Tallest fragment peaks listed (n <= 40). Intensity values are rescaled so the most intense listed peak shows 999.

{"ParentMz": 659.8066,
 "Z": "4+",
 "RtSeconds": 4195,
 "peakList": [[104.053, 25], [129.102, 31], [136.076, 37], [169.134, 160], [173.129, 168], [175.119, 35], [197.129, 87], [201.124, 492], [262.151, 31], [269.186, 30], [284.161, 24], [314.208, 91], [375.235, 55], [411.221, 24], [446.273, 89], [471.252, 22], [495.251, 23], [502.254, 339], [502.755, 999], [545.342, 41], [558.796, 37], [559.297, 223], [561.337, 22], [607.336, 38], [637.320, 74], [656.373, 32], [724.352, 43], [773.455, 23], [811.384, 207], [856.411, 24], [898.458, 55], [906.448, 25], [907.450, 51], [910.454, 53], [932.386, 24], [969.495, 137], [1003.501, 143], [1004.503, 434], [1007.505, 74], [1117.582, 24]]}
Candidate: MKNSC[Carbamidomethyl]IVC[Carbamidomethyl]NMGHSNTEIDVASLR
Match confidence: 0.90
PTMs: carbamidomethylation on C5 and carbamidomethylation on C8
Calculated mass: 2635.1975 Da
Precursor mass error: -0.1 ppm
Bond coverage: 6 of 22
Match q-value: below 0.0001
From protein: Putative adenosylhomocysteinase 3 (Ahcyl2, Q68FL4)
Residues: 471-493
Order not fixed by the main ion series: M1-S13, N14-E16, I17-D18, S21-L22
Fragment assignments: [(559.297, "y10(2+)"), (446.273, "y4"), (375.235, "y3"), (545.342, "y5"), (175.119, "y1"), (104.053, "immonium M"), (932.386, "b16(2+)"), (1117.582, "y10"), (773.455, "y7")]
Apparently also in the isolation window: LWAHVYAGAPVSSPEYTK, 3+, precursor 659.34. Ions: b5 607.336, y5 637.320, y6 724.352, y7 811.384, b8 898.458, y8 910.454, b9 969.495, y9 1007.505

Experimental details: The analysed material came from Mus musculus. Sample conditions: genotype: wild type; health: healthy. Protein cleavage by trypsin. How were the spectra acquired? On Q Exactive HF-X, using HCD.